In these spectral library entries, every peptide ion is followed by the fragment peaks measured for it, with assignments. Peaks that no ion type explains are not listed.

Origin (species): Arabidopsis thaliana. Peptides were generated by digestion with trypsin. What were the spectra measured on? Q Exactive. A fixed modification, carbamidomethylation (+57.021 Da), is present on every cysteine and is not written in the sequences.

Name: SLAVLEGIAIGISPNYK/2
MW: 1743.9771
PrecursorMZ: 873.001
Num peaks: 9
521.273 99 y4
608.310 97 y5
652.373 23 b7-H2O
721.390 28 y6
778.412 100 y7
891.496 32 y8
962.536 75 y9
1132.631 46 y11
1261.683 100 y12
Chance of being right: 99%

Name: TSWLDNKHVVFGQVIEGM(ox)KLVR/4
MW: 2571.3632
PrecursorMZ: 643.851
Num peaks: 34
333.157 14 int(FGQ)
357.162 16 b3-H2O
360.219 15 y6++
424.737 10 y7++
481.280 14 y8++
491.740 15 b8++
515.372 13 y4
541.276 14 b9++
596.833 15 y20++++
623.354 21 y11++
627.847 14 prec-CH4SO++++
655.430 40 y6-CH4SO
657.373 13 y17+++
664.890 18 y12-CH4SO++
695.720 32 y18+++
696.896 46 y12++
714.427 17 y13-CH4SO++
719.432 40 y6
733.407 62 y19+++
746.421 41 y13++
756.881 34 b13++
784.472 77 y7-CH4SO
795.438 49 y20+++
824.453 20 y21+++
848.466 100 y7
864.485 33 y15++
897.559 53 y8-CH4SO
961.553 77 y8
964.465 25 b8-H2O
996.620 19 y9-CH4SO
1043.575 8 y9-NH3
1060.625 25 y9
1081.553 9 b9
1245.703 23 y11
Chance of being right: 99%

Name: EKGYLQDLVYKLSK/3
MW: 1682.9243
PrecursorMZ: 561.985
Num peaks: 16
475.327 23 y4
555.983 32 prec-H2O+++
573.303 27 b5-H2O
603.862 17 y10++
620.381 10 y5-H2O
638.390 100 y5
701.362 8 b6-H2O
713.902 35 y12++
737.458 81 y6
816.391 48 b7-H2O
834.407 51 b7
850.545 26 y7
929.474 15 b8-H2O
947.495 19 b8
965.571 59 y8
1093.630 22 y9
Chance of being right: 99%

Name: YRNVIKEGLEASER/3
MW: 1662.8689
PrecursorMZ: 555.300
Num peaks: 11
462.225 56 y4
480.776 53 b8++
533.292 68 b4
591.271 69 y5
618.376 45 a5
646.372 100 b5
672.344 37 b12-NH3++
704.344 28 y6
761.382 76 y7
774.464 42 b6
890.426 45 y8
Chance of being right: 99%